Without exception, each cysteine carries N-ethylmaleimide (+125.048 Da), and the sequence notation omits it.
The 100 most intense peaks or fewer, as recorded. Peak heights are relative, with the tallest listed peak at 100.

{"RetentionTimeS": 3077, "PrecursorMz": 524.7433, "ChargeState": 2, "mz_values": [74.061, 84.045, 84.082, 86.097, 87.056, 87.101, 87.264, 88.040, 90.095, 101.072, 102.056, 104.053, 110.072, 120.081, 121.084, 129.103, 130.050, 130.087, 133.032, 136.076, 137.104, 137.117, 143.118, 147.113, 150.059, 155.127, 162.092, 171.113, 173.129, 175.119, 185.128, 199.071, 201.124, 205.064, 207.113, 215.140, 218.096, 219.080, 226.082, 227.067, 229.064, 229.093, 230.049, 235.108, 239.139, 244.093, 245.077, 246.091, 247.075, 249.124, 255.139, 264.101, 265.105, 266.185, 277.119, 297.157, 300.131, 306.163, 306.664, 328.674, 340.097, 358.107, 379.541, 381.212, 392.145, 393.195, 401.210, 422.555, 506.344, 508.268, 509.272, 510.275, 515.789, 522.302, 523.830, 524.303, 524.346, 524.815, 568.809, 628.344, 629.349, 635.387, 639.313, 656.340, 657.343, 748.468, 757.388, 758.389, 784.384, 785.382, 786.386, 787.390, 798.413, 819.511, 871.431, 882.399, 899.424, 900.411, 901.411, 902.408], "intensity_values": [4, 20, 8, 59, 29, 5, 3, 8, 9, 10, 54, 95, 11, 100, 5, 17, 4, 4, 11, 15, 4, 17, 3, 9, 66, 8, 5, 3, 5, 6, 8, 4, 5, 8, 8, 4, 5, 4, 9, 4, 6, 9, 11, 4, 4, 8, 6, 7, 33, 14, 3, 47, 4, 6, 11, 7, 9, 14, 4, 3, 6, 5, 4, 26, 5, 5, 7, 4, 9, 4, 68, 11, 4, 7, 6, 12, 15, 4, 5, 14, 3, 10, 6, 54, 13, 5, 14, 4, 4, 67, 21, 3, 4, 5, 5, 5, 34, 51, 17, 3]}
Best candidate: R(+10.01)VDQFENM 0.99
Mods: a heavy SILAC label on R1 | Cleavages seen: 6 of 7 | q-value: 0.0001 | Neutral mass: 1047.472 Da
Assigned peaks:
mz,ion
84.05,imm E-H2O
87.06,imm N
88.04,imm D
101.07,imm Q
102.06,imm E
104.05,imm M
120.08,imm F
121.08,imm F isotope
150.06,y1+
244.09,int DQ
246.09,y2-H2O+
247.08,y2-NH3+
249.12,int FE-CO
255.14,b4++
264.10,y2+
265.11,y2+ isotope
266.19,b2+
277.12,int FE
328.67,b5++
381.21,b3+
393.20,b6++
509.27,b4+
510.28,b4+ isotope
628.34,a5+
629.35,a5+ isotope
639.31,b5-NH3+
656.34,b5+
657.34,b5+ isotope
757.39,a6+
758.39,a6+ isotope
785.38,b6+
786.39,b6+ isotope
787.39,b6+ 2nd isotope
871.43,a7+
882.40,b7-NH3+
899.42,b7+

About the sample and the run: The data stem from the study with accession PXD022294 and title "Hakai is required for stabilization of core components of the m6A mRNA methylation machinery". The sample is from Drosophila melanogaster. Sample details: strain: S2R+; material: cells; silac mix: Hakai knockdown (heavy) vs lacZ control knockdown (light), forward. Peptides were generated by digestion with trypsin. Acquisition details: instrument Q Exactive Plus, fragmentation HCD.